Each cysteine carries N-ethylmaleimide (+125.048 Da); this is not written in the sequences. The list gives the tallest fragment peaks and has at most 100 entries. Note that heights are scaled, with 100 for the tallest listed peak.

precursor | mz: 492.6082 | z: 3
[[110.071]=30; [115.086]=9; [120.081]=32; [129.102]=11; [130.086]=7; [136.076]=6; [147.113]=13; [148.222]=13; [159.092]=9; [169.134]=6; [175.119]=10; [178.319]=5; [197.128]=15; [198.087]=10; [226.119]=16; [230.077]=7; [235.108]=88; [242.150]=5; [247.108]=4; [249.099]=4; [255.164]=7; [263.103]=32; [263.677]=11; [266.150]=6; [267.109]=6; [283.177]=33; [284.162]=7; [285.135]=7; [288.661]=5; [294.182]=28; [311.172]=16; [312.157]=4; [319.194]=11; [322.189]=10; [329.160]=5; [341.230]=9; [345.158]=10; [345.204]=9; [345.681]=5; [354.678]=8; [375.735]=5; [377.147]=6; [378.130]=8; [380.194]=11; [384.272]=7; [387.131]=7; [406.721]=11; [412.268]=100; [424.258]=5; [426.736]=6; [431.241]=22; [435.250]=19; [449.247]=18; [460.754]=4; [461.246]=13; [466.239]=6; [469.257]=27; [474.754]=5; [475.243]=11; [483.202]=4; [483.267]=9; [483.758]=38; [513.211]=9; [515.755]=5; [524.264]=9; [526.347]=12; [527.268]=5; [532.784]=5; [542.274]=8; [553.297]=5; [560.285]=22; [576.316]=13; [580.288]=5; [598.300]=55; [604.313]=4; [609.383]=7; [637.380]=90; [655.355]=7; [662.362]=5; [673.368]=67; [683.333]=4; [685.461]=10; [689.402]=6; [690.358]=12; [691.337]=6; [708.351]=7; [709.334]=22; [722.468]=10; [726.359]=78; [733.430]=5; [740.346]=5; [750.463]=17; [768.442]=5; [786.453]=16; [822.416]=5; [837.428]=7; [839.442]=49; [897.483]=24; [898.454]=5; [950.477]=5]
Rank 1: RAIAPQLQEFFR (99%)
Calculated mass: 1474.8045 Da; Precursor mass error: -1.2 ppm; Share of listed intensity explained: 40%; Bond coverage: 9 of 11; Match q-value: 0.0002; Order taken from the database: R1-I3
Ion assignments:
b4	412.268
b6	637.380
y5	726.359
y4	598.300
y6	839.442
imm F	120.081
y3	469.257
y5-NH3	709.334
b7	750.463
b6 2+	319.194
y1	175.119
a7	722.468
y2	322.189
b3	341.230
y8-NH3 2+	524.264
y5-H2O 2+	354.678
a6	609.383
b5 2+	255.164
a4	384.272
y5-H2O	708.351
y7-NH3	950.477
y4-H2O	580.288
y8 2+	532.784
b7 2+	375.735
y6-NH3	822.416
b7-NH3	733.430

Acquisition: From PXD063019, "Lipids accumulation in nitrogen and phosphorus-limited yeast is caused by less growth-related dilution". Species in the dataset: Yarrowia lipolytica and Rhodotorula toruloides. Sample conditions: strain: IFO0880; material: cells; method: label-free data-dependent acquisition, Orbitrap Fusion Lumos. Proteolysis was carried out with trypsin. For these spectra the fragmentation method was HCD.